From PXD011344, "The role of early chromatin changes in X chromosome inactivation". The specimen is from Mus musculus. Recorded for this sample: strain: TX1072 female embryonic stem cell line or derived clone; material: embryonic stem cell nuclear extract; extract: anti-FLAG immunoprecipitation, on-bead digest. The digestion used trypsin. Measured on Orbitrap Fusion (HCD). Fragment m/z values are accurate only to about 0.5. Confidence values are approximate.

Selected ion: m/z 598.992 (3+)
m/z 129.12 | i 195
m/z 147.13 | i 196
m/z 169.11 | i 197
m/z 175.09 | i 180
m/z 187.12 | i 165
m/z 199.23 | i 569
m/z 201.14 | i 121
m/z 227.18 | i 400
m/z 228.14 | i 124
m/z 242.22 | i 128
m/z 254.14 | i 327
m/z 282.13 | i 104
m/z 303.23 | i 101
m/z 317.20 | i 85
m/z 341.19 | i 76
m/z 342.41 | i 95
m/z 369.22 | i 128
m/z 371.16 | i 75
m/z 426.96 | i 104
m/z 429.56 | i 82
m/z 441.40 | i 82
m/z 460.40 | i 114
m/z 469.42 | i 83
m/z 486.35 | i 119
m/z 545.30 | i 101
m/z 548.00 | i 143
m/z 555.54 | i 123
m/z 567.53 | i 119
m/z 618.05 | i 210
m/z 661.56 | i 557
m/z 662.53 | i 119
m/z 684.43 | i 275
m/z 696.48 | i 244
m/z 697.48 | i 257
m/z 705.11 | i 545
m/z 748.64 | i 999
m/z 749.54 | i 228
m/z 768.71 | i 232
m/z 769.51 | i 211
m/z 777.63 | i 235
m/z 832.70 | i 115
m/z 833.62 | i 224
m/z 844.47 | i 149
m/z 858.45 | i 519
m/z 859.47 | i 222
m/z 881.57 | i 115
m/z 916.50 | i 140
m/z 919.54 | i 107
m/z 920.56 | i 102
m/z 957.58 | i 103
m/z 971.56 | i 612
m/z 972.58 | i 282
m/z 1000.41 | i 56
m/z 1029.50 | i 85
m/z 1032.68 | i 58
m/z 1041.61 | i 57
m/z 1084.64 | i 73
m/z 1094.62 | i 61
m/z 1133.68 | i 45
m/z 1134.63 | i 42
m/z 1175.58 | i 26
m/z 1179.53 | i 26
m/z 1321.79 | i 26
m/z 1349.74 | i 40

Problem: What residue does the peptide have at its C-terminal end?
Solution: Lysine [K].

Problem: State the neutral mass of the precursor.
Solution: The value is 1793.954 Da, the product of (m/z − 1.00728) and 3.

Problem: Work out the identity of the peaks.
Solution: y1 +K at 147.13; y3 +GI at 317.20; y8 at 919.54; y8^2 at 460.40; y9 +L at 1032.68; y10 +T at 1133.68; y10^2 at 567.53; y11^2 +T at 618.05; y12 +S at 1321.79; y12^2 at 661.56; y12^3 at 441.40; y13^2 +S at 705.11; y14^2 +S at 748.64; y16^2 +GI at 833.62; b2 +EG at 187.12; b13 at 1349.74; b15^2 +EG at 768.71; y1-18 at 129.12; y2-18 at 242.22; y6-18 at 697.48; y7-18 at 844.47; b2-18 at 169.11; b3-18 at 282.13; b4-18 at 369.22; b9-18 at 858.45; b9-18 iso1 at 859.47

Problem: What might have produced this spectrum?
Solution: {"EGISSSTTLGFRIEGIK": "99%"}

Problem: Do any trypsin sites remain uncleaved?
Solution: 1 (after R12).

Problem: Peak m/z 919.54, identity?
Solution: You are looking at y8 at m/z 919.54, which corresponds to the last 8 residues (GFRIEGIK), charge 1+.

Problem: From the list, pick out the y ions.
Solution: y1, y3, y8, y9, y10, y11, y12, y13, y14 and y16.